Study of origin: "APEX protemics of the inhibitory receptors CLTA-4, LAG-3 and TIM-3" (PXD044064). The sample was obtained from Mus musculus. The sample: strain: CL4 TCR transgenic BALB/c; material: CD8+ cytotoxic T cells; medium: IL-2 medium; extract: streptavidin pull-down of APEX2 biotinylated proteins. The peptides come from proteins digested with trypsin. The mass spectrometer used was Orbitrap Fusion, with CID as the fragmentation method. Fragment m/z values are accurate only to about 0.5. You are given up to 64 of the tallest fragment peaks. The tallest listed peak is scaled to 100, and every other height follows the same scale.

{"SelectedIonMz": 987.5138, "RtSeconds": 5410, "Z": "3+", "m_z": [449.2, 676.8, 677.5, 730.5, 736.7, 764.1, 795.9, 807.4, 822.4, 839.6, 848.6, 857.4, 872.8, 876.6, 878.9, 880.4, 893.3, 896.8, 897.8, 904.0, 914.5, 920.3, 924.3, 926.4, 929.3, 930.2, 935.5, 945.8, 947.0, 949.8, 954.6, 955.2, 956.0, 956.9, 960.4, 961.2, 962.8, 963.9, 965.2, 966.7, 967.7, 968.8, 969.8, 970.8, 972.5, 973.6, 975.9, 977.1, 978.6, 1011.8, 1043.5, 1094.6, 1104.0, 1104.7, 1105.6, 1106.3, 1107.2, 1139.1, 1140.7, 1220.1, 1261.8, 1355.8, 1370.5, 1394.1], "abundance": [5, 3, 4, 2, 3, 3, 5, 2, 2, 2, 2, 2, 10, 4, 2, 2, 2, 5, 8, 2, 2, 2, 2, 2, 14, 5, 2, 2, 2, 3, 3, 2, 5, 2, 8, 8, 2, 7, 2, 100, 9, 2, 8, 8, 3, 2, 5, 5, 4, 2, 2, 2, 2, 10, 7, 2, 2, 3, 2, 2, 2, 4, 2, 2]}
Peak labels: y3 896.8, y4 1011.8, y11^2+ 929.3, b6 876.6, b8 1104.7, b15-H2O^2+ 966.7, b8 isotope 1105.6
Proposed sequence: [+229.1629]-TSQNSELN[+0.9840]NM[+15.9949]QDLVEDYK[+229.1629]K[+229.1629], 35%